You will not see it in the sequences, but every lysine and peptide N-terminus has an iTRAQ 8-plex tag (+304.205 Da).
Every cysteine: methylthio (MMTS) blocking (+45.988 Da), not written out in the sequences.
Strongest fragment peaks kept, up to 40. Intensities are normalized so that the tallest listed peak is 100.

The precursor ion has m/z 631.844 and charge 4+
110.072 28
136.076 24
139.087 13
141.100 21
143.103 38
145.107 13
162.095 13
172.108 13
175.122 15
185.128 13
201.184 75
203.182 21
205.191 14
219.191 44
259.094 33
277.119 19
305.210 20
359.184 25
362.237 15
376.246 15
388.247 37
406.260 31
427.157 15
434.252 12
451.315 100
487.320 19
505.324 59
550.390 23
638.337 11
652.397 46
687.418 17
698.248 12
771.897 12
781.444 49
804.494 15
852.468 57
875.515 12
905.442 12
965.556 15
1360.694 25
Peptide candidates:
1. TVFEALQAPACHENLVK [99%]
Taxon: Homo sapiens | Neutral mass: 2523.347 Da | Residues the ladder does not order: Q7-A8, P9-L15
What each peak is: 451.315 = y1 +K; 550.390 = y2 +V; 1360.694 = y9; 406.260 = b1 +T; 505.324 = b2 +V; 652.397 = b3 +F; 781.444 = b4 +E; 852.468 = b5 +A; 965.556 = b6 +L; 771.897 = y11-17^2+; 487.320 = b2-18; 185.128 = int. AL; 277.119 = int. FE; 110.072 = Imm-H; 305.210 = whole tag

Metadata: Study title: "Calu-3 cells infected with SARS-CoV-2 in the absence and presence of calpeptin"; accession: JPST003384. Species: Homo sapiens. Digestion enzyme: trypsin. MS used: TripleTOF 5600.